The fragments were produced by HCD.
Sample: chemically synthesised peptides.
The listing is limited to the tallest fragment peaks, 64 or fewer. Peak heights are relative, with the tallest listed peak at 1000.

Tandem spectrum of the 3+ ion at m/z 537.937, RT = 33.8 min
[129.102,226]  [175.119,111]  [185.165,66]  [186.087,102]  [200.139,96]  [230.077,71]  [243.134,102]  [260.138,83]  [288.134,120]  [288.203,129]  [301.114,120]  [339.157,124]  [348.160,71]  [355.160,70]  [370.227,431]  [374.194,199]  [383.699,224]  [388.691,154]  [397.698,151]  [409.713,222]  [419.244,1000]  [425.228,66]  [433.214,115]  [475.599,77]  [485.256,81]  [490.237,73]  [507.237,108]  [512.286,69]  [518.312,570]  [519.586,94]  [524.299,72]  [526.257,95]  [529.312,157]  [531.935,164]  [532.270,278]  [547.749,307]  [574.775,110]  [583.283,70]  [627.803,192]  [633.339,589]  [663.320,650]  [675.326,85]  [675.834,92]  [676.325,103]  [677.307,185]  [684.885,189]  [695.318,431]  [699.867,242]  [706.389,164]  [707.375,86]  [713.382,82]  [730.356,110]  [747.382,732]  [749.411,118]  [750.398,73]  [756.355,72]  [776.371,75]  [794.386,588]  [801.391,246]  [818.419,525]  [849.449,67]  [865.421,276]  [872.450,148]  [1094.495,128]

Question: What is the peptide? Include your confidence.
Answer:
1) AKFC[Carbamidomethyl]STVANDVMLR, probability 99%

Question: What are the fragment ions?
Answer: y(1) +R (175.12), y(2) +L (288.20), y(3) +M (419.24), y(4) +V (518.31), y(5) +D (633.34), y(6) +N (747.38), y(6)++ (374.19), y(7) +A (818.42), y(7)++ (409.71), b(2) +AK (200.14), b(4) +FC[Carbamidomethyl] (507.24), b(6) +ST (695.32), b(6)++ (348.16), b(7) +V (794.39), b(7)++ (397.70), b(8) +A (865.42), b(8)++ (433.21), b(9)++ +N (490.24), b(10) +D (1094.50), b(10)++ (547.75), y(6)-NH3 (730.36), y(7)-NH3 (801.39), b(6)-H2O (677.31), b(6)-H2O++ (339.16), b(7)-H2O (776.37), b(7)-H2O++ (388.69), precursor-H2O+++ (531.94), AN internal (186.09), ND internal (230.08), AND internal (301.11), precursor-H2O+++ isotope (532.27)

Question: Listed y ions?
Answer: y1, y2, y3, y4, y5, y6 and y7.

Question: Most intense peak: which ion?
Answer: m/z: 419.244 | Ion: y(3) | Description: the last 3 residues (MLR), charge 1+

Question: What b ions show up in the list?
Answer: b2, b4, b6, b7, b8, b9 and b10.

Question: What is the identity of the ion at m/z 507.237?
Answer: m/z 507.237 corresponds to b(4), i.e. the first 4 residues (AKFC), charge 1+.